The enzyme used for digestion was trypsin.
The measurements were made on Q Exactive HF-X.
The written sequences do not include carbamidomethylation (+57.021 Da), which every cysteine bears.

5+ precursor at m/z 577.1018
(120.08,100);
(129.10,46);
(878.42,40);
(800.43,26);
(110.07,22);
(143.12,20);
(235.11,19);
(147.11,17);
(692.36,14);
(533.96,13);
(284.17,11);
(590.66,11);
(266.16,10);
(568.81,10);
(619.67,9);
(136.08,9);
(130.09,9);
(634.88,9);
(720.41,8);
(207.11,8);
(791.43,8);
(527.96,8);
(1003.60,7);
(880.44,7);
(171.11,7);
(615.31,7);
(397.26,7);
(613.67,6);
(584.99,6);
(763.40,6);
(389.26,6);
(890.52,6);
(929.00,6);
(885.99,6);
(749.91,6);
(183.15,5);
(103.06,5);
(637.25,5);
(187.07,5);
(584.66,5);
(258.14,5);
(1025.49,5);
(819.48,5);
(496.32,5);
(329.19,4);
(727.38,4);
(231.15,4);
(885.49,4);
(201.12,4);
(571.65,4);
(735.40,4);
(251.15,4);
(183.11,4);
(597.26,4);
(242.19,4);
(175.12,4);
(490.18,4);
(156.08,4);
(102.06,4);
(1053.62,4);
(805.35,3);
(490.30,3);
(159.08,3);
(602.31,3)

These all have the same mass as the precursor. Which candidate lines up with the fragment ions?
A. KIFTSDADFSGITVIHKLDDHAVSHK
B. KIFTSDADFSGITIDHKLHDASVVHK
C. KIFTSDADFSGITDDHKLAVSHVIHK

Answer C: KIFTSDADFSGITDDHKLAVSHVIHK.

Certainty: 99%
What each peak is:
* 110.07 = imm. H
* 120.08 = imm. F
* 129.10 = y1-H2O
* 130.09 = y1-NH3
* 143.12 = GI-CO internal
* 147.11 = y1
* 159.08 = DA-CO internal
* 171.11 = GI internal
* 187.07 = DA internal
* 207.11 = FS-CO internal
* 235.11 = FS internal
* 242.19 = b2
* 251.15 = IH internal
* 258.14 = SGI internal
* 266.16 = y2-H2O
* 284.17 = y2
* 389.26 = b3
* 397.26 = y3
* 490.30 = b4
* 496.32 = y4
* 533.96 = y14+++
* 571.65 = y15+++
* 590.66 = y16+++
* 619.67 = y17+++
* 634.88 = y11++
* 692.36 = b6
* 720.41 = y6
* 735.40 = a7
* 749.91 = y13++
* 763.40 = b7
* 791.43 = y14-H2O++
* 800.43 = y14++
* 819.48 = y7
* 878.42 = b8
* 885.49 = y16++
* 885.99 = y16++ M+1
* 890.52 = y8
* 929.00 = y17++
* 1003.60 = y9
* 1025.49 = b9